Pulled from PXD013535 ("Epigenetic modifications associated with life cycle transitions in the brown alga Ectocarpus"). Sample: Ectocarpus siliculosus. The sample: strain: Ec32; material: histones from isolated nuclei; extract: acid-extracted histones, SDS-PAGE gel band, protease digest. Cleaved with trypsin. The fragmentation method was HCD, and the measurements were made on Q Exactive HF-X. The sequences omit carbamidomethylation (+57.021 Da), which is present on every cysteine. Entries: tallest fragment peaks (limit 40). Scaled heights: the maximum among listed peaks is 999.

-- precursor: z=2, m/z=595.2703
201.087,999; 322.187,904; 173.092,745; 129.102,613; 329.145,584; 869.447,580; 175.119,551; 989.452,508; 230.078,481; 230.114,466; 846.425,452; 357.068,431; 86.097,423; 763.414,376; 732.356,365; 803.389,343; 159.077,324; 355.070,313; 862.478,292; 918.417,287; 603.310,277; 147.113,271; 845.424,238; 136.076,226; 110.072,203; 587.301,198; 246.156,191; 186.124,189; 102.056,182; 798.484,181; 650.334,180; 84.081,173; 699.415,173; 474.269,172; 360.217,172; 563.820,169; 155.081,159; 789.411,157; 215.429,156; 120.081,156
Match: AEADAEEVEAR (prob. 99%)
Formula: C47H76N14O22
Monoisotopic mass: 1188.5259 Da
Precursor mass error: +0.2 ppm
Explained intensity: 33%
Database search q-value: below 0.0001
Observed mass: 1188.526 Da
Annotated peaks:
* 175.12 = y1
* 246.16 = y2
* 474.27 = y4
* 603.31 = y5
* 732.36 = y6
* 803.39 = y7
* 918.42 = y8
* 989.45 = y9
* 201.09 = b2
* 173.09 = a2
* 102.06 = immonium E